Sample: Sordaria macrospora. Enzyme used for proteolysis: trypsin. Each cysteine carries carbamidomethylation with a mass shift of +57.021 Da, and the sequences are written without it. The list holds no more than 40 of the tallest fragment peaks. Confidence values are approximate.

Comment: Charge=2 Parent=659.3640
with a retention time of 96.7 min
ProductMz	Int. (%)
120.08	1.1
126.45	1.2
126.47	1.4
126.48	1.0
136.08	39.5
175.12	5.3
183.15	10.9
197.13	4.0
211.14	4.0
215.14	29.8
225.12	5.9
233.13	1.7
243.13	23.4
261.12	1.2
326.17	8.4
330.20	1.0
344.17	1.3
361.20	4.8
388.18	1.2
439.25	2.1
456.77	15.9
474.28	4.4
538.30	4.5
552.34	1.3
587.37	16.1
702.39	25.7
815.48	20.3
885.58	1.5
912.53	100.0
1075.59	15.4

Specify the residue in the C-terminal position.
Arginine (R).

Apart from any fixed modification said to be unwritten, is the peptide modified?
No reportable modification.

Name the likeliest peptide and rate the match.
ELYPLDLLWR (prob. 0.99)

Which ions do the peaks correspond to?
136.08: imm. Y | 175.12: y1 | 183.15: int. PL-CO | 211.14: int. PL | 215.14: a2 | 225.12: b2-H2O | 233.13: int. YP-CO | 243.13: b2 | 261.12: int. YP | 326.17: int. PLD | 344.17: y2-NH3 | 361.20: y2 | 388.18: b3-H2O | 439.25: int. PLDL | 456.77: y7^2 | 474.28: y3 | 538.30: y8^2 | 552.34: int. PLDLL | 587.37: y4 | 702.39: y5 | 815.48: y6 | 912.53: y7 | 1075.59: y8

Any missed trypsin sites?
None were missed.

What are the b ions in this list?
b2.